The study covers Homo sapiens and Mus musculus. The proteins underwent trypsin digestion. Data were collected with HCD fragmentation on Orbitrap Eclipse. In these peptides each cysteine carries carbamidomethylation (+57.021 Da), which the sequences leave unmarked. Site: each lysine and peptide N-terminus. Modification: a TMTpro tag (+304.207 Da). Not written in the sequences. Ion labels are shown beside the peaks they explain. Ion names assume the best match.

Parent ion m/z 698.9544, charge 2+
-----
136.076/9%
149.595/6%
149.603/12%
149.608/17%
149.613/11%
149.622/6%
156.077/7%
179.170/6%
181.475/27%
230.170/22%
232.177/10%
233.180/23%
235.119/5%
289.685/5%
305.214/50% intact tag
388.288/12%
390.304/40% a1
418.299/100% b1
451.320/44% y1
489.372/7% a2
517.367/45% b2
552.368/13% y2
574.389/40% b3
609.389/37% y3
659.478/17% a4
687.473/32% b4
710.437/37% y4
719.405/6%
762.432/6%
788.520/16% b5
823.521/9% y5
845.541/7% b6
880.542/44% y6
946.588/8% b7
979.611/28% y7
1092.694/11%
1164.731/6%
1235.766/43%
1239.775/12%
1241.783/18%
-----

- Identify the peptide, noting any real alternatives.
  LVGLTGTK [firm, 99%]

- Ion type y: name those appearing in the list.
  y1, y2, y3, y4, y5, y6 and y7.

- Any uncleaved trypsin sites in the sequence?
  Zero missed sites.

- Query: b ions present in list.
  b1, b2, b3, b4, b5, b6 and b7.

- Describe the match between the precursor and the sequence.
  With a calculated m/z of 698.9546, the error comes to -0.3 ppm.